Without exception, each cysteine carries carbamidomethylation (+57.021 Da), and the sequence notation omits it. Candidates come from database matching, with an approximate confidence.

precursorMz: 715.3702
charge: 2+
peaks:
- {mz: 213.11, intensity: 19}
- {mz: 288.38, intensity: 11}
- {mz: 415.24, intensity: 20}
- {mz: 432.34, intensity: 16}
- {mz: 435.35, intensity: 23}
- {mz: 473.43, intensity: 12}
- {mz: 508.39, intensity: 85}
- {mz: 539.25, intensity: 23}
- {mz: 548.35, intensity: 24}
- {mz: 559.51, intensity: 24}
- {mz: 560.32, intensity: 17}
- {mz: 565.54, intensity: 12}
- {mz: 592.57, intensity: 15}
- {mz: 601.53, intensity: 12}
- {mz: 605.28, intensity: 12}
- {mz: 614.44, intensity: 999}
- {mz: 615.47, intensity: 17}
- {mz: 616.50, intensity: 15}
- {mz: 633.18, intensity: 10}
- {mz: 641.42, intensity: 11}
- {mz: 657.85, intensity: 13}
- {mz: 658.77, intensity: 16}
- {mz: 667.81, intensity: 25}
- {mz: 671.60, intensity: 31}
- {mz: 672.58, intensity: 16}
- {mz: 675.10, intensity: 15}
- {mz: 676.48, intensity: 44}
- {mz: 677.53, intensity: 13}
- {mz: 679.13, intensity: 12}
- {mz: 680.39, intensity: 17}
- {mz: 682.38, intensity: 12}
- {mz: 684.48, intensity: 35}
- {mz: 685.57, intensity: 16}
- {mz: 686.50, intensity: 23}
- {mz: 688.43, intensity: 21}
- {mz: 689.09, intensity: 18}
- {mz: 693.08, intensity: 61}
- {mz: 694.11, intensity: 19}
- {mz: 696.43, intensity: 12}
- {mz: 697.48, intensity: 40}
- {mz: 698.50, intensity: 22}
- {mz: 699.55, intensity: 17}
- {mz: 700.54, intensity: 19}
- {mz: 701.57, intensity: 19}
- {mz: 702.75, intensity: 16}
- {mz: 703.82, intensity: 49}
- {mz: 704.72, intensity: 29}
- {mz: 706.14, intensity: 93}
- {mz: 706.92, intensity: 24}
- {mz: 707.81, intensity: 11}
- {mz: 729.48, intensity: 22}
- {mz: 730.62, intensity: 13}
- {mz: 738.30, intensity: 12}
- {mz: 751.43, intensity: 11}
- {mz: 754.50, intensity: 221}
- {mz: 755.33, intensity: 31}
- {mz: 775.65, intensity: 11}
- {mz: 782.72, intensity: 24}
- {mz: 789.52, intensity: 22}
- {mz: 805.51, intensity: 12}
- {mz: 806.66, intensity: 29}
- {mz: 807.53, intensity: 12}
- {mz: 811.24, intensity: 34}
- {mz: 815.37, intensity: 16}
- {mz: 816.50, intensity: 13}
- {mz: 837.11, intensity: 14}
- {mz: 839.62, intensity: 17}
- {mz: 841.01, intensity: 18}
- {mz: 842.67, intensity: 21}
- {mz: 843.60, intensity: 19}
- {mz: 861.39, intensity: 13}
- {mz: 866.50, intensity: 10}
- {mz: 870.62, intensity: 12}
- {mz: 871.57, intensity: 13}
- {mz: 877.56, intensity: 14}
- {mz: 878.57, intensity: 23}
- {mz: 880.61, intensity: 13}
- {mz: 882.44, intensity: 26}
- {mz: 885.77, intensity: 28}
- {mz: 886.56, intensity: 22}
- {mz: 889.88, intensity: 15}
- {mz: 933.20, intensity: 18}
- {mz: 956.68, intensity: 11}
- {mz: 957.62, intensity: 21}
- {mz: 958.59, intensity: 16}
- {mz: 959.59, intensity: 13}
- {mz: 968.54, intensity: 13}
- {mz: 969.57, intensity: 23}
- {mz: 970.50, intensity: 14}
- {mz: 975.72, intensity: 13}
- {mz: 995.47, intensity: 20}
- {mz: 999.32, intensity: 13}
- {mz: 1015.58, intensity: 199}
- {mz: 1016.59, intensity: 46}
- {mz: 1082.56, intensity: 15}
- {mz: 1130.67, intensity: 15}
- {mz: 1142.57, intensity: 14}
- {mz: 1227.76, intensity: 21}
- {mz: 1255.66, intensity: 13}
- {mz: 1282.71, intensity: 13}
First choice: SDPDPELQLFLR - 0.99
Modifications: none
Calculated mass: 1428.7249 Da
Bonds covered: 6 of 11
From protein: Cholesterol side-chain cleavage enzyme, mitochondrial (CGI_10000110, K1PMZ6)
Protein positions: 133-144
Protein's organism: Magallana gigas
Residues the ladder does not order: S1-D2, P3-D4, P5-E6, F10-R12
Ion assignments: [(415.24, "b_4"), (435.35, "y_3"), (508.39, "y_8 2+"), (548.35, "y_4"), (614.44, "y_10 2+"), (676.48, "y_5"), (677.53, "y_5 isotope"), (706.14, "parent-H2O 2+"), (754.50, "b_7"), (755.33, "b_7 isotope"), (789.52, "y_6"), (882.44, "b_8"), (995.47, "b_9"), (1015.58, "y_8"), (1016.59, "y_8 isotope")]

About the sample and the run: The sample material stems from Magallana gigas. Sample details: material: gill mitochondria; extract: phosphoprotein-enriched mitochondrial proteins. For digestion, trypsin was used. MS2 resolution: low (0.5 m/z tolerance).